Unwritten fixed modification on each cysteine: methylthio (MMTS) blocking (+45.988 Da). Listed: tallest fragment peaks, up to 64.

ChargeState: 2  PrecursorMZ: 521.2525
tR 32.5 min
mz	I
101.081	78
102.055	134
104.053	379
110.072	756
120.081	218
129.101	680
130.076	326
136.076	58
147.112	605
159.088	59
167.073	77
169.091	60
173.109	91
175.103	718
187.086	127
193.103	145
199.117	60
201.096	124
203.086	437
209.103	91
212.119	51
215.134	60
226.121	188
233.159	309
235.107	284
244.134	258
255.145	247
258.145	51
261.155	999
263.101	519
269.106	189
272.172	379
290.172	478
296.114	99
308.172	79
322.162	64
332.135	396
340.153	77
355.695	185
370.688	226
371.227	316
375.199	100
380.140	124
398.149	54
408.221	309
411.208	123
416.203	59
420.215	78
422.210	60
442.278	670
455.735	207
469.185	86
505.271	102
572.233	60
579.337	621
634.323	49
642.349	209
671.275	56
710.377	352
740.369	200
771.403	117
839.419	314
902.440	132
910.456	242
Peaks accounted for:
110.072  Imm-H
442.278  y4
579.337  y5
290.172  y5^2
203.086  b2
272.172  y2
104.053  Imm-M
710.377  y6
839.419  y7
255.145  y2-NH3
910.456  y8
455.735  y8^2
355.695  y6^2
102.055  Imm-E
380.140  int EMH-H2O
411.208  y7-H2O^2
469.185  int AEMH
308.172  int HAV
420.215  y7^2
398.149  int EMH
Assignment: MAEMHAVPR (prob. 99%)
Elemental formula: C43H72N14O12S2
Theoretical neutral mass: 1040.4896 Da
Error: +0.9 ppm
Explained intensity: 40%
Bond coverage: 6 of 8
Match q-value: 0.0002

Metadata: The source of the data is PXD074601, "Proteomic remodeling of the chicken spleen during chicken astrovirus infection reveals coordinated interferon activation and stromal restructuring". Species: Gallus gallus. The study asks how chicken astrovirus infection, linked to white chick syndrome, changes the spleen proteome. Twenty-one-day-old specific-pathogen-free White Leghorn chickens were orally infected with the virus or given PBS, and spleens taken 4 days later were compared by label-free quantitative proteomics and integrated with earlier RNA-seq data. Sample conditions: strain: specific-pathogen-free White Leghorn; material: spleen; time: 4 days post-infection. Digested with trypsin. Instrument: Q Exactive.